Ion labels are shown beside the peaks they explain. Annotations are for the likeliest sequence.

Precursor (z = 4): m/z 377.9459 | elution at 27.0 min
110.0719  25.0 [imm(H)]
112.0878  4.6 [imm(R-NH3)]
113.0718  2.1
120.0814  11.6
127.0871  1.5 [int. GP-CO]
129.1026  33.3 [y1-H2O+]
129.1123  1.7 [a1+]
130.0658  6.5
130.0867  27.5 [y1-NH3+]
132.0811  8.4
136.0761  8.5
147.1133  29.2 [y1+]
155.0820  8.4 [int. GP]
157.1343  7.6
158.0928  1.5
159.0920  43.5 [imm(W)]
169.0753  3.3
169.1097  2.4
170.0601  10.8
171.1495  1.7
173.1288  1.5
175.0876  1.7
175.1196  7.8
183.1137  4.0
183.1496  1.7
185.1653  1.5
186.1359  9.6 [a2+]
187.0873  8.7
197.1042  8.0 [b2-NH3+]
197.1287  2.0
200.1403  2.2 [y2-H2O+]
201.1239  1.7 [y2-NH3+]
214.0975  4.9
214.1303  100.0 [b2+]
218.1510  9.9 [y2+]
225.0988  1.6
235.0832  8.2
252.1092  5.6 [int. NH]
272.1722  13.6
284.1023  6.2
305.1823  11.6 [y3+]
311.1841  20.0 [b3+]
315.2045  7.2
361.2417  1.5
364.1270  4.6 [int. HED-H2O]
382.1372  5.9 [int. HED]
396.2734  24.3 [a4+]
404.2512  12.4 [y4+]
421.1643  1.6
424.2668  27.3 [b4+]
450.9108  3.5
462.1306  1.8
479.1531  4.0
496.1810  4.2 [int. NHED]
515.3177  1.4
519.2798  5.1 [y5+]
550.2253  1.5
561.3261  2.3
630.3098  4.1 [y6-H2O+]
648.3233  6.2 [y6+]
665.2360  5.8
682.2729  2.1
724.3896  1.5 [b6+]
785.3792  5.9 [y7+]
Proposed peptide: RGPLWNHEDVSAK, probability 0.99
Modifications: none | Chemical formula: C66H101N21O20 | Error: +0.9 ppm | Matched intensity: 73% | Bonds covered: 10 of 12 | Species: Homo sapiens | Observed mass: 1507.754 Da | Order not shown by the fragments: R1-G2, W5-N6

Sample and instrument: The sample under study is from Homo sapiens. Protease: trypsin. Fragmentation | HCD.